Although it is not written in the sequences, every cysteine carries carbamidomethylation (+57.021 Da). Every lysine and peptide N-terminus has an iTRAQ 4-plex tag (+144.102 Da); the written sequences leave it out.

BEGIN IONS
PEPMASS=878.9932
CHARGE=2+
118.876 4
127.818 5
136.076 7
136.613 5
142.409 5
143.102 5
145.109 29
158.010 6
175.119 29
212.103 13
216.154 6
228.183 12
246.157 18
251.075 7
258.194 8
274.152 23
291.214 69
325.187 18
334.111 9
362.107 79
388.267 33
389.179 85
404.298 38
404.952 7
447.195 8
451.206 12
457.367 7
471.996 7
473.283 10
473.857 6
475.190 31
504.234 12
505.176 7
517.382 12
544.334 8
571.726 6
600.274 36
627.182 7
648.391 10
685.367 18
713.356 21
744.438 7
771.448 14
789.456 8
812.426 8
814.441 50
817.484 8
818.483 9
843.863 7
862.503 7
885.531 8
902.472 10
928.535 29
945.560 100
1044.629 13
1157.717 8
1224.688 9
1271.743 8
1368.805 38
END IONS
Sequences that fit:
1. EDPNLVPSISNKR	confident
Formula: C70[13C]6H129N21[15N]2O24; Matched intensity: 49%; Observed mass: 1755.972 Da
Marked peaks:
  145.109 cleaved tag
  175.119 y1
  212.103 int PN
  246.157 a1
  274.152 b1
  325.187 int PNL
  389.179 b2
  473.283 y7^2
  544.334 y3-NH3
  600.274 b4
  648.391 y4
  685.367 a5
  713.356 b5
  771.448 int PSISNK
  812.426 b6
  928.535 y7-NH3
  945.560 y7
  1044.629 y8
  1157.717 y9
  1368.805 y11

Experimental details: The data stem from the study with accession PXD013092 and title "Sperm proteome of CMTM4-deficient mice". Sample from Mus musculus. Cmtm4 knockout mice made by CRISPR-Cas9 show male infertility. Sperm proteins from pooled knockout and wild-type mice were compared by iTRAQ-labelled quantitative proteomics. Experimental condition: material: sperm; itraq mix: Cmtm4 knockout and wild type. Protease: trypsin. MS instrument: Q Exactive.